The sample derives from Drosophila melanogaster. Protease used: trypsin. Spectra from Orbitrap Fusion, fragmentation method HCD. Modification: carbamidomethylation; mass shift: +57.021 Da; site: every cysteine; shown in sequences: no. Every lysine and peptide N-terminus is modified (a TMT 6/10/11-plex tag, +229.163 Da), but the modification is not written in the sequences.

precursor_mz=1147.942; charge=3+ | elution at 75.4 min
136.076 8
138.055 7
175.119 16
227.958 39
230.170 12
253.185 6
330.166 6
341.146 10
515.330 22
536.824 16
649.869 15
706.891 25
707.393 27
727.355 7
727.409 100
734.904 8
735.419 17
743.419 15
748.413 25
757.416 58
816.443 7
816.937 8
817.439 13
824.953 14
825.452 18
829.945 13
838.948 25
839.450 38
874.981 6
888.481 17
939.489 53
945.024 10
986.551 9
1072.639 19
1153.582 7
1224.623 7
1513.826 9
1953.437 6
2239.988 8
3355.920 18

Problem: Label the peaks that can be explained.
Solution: 136.076 = imm Y | 175.119 = y1 | 230.170 = cleaved tag | 330.166 = int TVE | 341.146 = int PEN | 515.330 = y4 | 536.824 = b5(2+) | 649.869 = b7(2+) | 706.891 = b8(2+) | 707.393 = b8(2+) 13C | 727.409 = y6 | 748.413 = b9-18(2+) | 757.416 = b9(2+) | 829.945 = b10-18(2+) | 838.948 = b10(2+) | 839.450 = b10(2+) 13C | 888.481 = b11(2+) | 939.489 = y8 | 945.024 = b12(2+) | 986.551 = b13-18(2+) | 1072.639 = b5 | 1153.582 = y10 | 1224.623 = y11 | 1513.826 = b9

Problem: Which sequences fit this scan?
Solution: VKEEQPENTYVLTVEAVDPDPDQVIR
Estimated confidence: 99%
Next best: -

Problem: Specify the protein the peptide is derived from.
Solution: DE-cadherin (shg, Q24298), residues 97 to 122.

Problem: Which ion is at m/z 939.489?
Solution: m/z 939.489, ion y8, the last 8 residues (PDPDQVIR), charge 1+.

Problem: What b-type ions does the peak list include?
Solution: b5, b7, b8, b9, b10, b11 and b12.